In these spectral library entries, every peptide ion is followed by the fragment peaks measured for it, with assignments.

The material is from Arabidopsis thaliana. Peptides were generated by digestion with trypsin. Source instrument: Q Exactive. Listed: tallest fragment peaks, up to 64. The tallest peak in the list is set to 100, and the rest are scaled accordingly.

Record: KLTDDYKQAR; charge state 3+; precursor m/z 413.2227
m/z:86.097 | y:17 | ion:Imm-L/I
m/z:96.933 | y:10
m/z:109.076 | y:3
m/z:129.103 | y:100
m/z:136.076 | y:36 | ion:Imm-Y
m/z:175.120 | y:14 | ion:y1
m/z:187.145 | y:5
m/z:197.013 | y:6
m/z:197.166 | y:10
m/z:215.023 | y:3
m/z:225.163 | y:5 | ion:b2-NH3
m/z:242.187 | y:4 | ion:b2
m/z:246.157 | y:17 | ion:y2
m/z:251.659 | y:14 | ion:y4++
m/z:301.039 | y:6
m/z:301.142 | y:4
m/z:319.051 | y:17
m/z:332.109 | y:6 | ion:int. TDD
m/z:333.191 | y:66 | ion:y5++
m/z:374.216 | y:70 | ion:y3
m/z:390.707 | y:11 | ion:y6++
m/z:407.550 | y:11 | ion:parent-NH3+++
m/z:409.170 | y:12
m/z:427.181 | y:19
m/z:445.194 | y:11 | ion:int. LTDD
m/z:448.221 | y:15 | ion:y7++
m/z:461.736 | y:15
m/z:489.736 | y:4 | ion:y8-H2O++
m/z:498.742 | y:33 | ion:y8++
m/z:502.310 | y:31 | ion:y4
m/z:539.781 | y:12
m/z:555.286 | y:24 | ion:y9++
m/z:556.266 | y:10 | ion:b5-NH3
m/z:573.290 | y:14 | ion:b5
m/z:665.376 | y:11 | ion:y5
m/z:780.398 | y:14 | ion:y6
m/z:895.418 | y:16
Est. probability: 99%